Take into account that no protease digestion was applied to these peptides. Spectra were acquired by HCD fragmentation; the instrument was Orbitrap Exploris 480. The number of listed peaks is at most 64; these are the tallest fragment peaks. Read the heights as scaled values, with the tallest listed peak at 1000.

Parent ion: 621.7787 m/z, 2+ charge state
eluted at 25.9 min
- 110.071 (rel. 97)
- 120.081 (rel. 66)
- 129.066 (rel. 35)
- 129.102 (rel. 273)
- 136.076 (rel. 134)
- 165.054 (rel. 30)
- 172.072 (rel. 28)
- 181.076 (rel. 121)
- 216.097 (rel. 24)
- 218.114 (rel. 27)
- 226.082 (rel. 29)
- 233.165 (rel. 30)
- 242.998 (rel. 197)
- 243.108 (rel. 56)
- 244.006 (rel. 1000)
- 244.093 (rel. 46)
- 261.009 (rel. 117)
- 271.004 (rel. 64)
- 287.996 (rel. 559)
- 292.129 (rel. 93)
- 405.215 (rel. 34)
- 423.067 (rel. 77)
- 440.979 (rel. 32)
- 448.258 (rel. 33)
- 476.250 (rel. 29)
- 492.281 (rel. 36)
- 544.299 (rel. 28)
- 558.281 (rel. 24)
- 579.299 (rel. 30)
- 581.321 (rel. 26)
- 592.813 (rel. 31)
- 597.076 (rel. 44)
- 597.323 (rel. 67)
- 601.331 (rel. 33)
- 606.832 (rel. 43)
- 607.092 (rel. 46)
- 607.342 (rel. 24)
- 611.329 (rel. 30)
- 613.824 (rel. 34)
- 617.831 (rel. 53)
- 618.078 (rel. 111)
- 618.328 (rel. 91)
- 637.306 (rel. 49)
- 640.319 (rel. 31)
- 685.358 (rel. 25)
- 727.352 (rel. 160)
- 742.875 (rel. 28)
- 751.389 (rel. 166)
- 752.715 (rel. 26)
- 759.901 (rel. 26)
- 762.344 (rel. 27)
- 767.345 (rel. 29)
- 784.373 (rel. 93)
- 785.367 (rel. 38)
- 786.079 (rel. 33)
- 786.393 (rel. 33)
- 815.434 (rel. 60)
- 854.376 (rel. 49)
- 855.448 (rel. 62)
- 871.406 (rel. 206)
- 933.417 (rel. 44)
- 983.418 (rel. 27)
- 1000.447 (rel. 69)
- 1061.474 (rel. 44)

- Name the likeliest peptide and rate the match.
    AGNESFRNGQY	0.99

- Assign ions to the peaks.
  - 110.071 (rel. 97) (?)
- 120.081 (rel. 66) (immonium F)
- 129.066 (rel. 35) (b2)
- 129.102 (rel. 273) (?)
- 136.076 (rel. 134) (immonium Y)
- 165.054 (rel. 30) (?)
- 172.072 (rel. 28) (?)
- 181.076 (rel. 121) (?)
- 216.097 (rel. 24) (?)
- 218.114 (rel. 27) (?)
- 226.082 (rel. 29) (b3-NH3)
- 233.165 (rel. 30) (?)
- 242.998 (rel. 197) (?)
- 243.108 (rel. 56) (b3)
- 244.006 (rel. 1000) (?)
- 244.093 (rel. 46) (?)
- 261.009 (rel. 117) (?)
- 271.004 (rel. 64) (?)
- 287.996 (rel. 559) (?)
- 292.129 (rel. 93) (y2-H2O)
- 405.215 (rel. 34) (?)
- 423.067 (rel. 77) (?)
- 440.979 (rel. 32) (?)
- 448.258 (rel. 33) (?)
- 476.250 (rel. 29) (?)
- 492.281 (rel. 36) (?)
- 544.299 (rel. 28) (?)
- 558.281 (rel. 24) (?)
- 579.299 (rel. 30) (?)
- 581.321 (rel. 26) (?)
- 592.813 (rel. 31) (?)
- 597.076 (rel. 44) (?)
- 597.323 (rel. 67) (?)
- 601.331 (rel. 33) (?)
- 606.832 (rel. 43) (?)
- 607.092 (rel. 46) (?)
- 607.342 (rel. 24) (?)
- 611.329 (rel. 30) (?)
- 613.824 (rel. 34) (?)
- 617.831 (rel. 53) (?)
- 618.078 (rel. 111) (?)
- 618.328 (rel. 91) (?)
- 637.306 (rel. 49) (y5)
- 640.319 (rel. 31) (?)
- 685.358 (rel. 25) (?)
- 727.352 (rel. 160) (?)
- 742.875 (rel. 28) (?)
- 751.389 (rel. 166) (?)
- 752.715 (rel. 26) (?)
- 759.901 (rel. 26) (?)
- 762.344 (rel. 27) (b7)
- 767.345 (rel. 29) (y6-NH3)
- 784.373 (rel. 93) (y6)
- 785.367 (rel. 38) (?)
- 786.079 (rel. 33) (?)
- 786.393 (rel. 33) (?)
- 815.434 (rel. 60) (?)
- 854.376 (rel. 49) (y7-NH3)
- 855.448 (rel. 62) (?)
- 871.406 (rel. 206) (y7)
- 933.417 (rel. 44) (b9)
- 983.418 (rel. 27) (y8-NH3)
- 1000.447 (rel. 69) (y8)
- 1061.474 (rel. 44) (b10)

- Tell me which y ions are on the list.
  y5, y6, y7 and y8.

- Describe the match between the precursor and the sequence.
  The mass error is +0.3 ppm, as the calculated m/z is 621.7785.